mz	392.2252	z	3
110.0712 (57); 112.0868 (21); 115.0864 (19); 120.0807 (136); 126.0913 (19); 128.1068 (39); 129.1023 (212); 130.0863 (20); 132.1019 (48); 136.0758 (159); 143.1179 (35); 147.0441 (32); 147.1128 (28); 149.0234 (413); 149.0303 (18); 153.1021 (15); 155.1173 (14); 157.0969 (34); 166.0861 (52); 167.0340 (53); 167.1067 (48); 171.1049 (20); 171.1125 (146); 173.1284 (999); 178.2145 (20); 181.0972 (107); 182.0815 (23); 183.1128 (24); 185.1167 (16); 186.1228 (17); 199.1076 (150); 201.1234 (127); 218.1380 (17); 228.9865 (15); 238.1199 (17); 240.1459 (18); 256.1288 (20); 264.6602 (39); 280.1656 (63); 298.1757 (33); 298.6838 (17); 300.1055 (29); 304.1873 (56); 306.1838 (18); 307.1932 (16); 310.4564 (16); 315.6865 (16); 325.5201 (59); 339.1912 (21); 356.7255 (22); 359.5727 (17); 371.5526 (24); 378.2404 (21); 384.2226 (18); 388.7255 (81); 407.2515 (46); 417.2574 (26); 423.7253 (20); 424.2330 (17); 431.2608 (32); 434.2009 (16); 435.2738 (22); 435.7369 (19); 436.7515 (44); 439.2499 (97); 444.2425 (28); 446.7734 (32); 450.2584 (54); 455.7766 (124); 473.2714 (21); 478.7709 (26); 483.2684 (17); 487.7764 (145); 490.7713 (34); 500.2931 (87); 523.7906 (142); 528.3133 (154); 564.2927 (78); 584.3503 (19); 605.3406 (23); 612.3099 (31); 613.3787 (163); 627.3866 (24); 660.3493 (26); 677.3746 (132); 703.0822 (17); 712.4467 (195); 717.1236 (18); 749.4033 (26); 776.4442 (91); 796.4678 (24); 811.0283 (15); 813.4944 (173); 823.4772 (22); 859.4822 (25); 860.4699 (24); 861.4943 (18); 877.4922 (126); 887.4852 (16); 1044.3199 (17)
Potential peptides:
1) SLPTVIM[Oxidation]RNK, secure, 99%
Mods: oxidation on M7
Precursor error: -0.2 ppm
Intensity explained: 53%
Backbone bonds with an ion: 7 of 9
Organism: Homo sapiens
Measured neutral mass: 1173.654 Da
Fragment annotation:
173.1284  a2+
129.1023  y1-H2O+
712.4467  y6-CH4SO+
813.4944  y7-CH4SO+
613.3787  y5-CH4SO+
487.7764  y8++
677.3746  y5+
201.1234  b2+
877.4922  y7+
455.7766  y8-CH4SO++
439.2499  y7++
776.4442  y6+
500.2931  y4-CH4SO+
388.7255  y6++
564.2927  y4+
280.1656  b3-H2O+
325.5201  y8+++
407.2515  y7-CH4SO++
298.1757  b3+
147.1128  y1+
417.2574  y3+
660.3493  y5-NH3+
478.7709  y8-H2O++
859.4822  y7-H2O+
860.4699  y7-NH3+
183.1128  b2-H2O+
356.7255  y6-CH4SO++
339.1912  y5++
112.0868  imm(R-NH3)
130.0863  y1-NH3+
307.1932  y5-CH4SO++

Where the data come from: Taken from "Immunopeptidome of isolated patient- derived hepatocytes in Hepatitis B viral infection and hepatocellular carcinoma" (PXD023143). The sample originates from Homo sapiens. Experimental condition: extract: HLA-I bound peptides (immunoprecipitation). The peptides under study were measured in the absence of a protease digestion step. MS/MS on Orbitrap Fusion Lumos, fragmentation by HCD.